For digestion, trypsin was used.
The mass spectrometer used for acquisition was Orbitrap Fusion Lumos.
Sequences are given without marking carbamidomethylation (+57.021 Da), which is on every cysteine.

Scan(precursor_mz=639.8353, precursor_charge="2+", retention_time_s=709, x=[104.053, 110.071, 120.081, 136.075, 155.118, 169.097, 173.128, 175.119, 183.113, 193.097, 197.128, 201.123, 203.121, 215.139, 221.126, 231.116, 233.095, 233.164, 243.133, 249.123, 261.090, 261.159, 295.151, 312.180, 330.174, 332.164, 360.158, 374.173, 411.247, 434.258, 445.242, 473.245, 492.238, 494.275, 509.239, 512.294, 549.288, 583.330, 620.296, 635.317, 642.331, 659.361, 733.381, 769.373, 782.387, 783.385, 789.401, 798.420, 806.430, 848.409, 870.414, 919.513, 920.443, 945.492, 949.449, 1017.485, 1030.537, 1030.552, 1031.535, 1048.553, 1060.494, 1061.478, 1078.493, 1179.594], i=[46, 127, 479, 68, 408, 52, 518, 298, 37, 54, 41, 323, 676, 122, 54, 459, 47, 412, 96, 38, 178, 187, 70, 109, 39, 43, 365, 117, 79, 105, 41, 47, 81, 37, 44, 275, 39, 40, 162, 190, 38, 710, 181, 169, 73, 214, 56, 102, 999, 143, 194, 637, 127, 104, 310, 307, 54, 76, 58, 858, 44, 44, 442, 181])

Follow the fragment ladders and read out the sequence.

The neutral mass of the precursor (m/z 639.8353, 2+) is 1277.656 Da.

y series from the C-terminal end, starting value H2O + H+ (19.018):
y1 175.119: +156.101 = R
y2 312.180: +137.061 = H
y3 411.247: +99.067 = V
y4 512.294: +101.047 = T
y5 659.361: +147.067 = F
y6 806.430: +147.069 = F
y7 919.513: +113.083 = L/I
y8 1048.553: +129.040 = E
y9 1179.594: +131.041 = M
MH+ - last y ion: 99.07 = V

b series, read from the N-terminus, starting from a proton (1.007):
b2 231.116: +230.109 = a gap that may be E + T, or M + V (this step gives no order)
b3 360.158: +129.042 = E
b4 473.245: +113.087 = L/I

The matching sequence is VMELFFTVHR, which has a calculated mass of 1277.659 Da. Caveat: nothing in these steps tells L from I.

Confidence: 99%
Matched peaks: y6 at 806.430, y8 at 1048.553, y5 at 659.361, a2 at 203.121, y7 at 919.513, internal TV-CO at 173.128, F immonium at 120.081, b2 at 231.116, internal LF-CO at 233.164, b3 at 360.158, internal TV at 201.123, y1 at 175.119, y4 at 512.294, internal LF at 261.159, y9 at 1179.594, internal ME at 261.090, H immonium at 110.071, internal EL-CO at 215.139, internal MEL at 374.173, y2 at 312.180, internal EL at 243.133, y3 at 411.247, y8-H2O at 1030.552, y2-NH3 at 295.151, y8-NH3 at 1031.535, y6-NH3 at 789.401, internal FT-CO at 221.126, b4 at 473.245, internal ME-CO at 233.095, M immonium at 104.053, a3 at 332.164, internal FT at 249.123, y5-NH3 at 642.331, internal TV-H2O at 183.113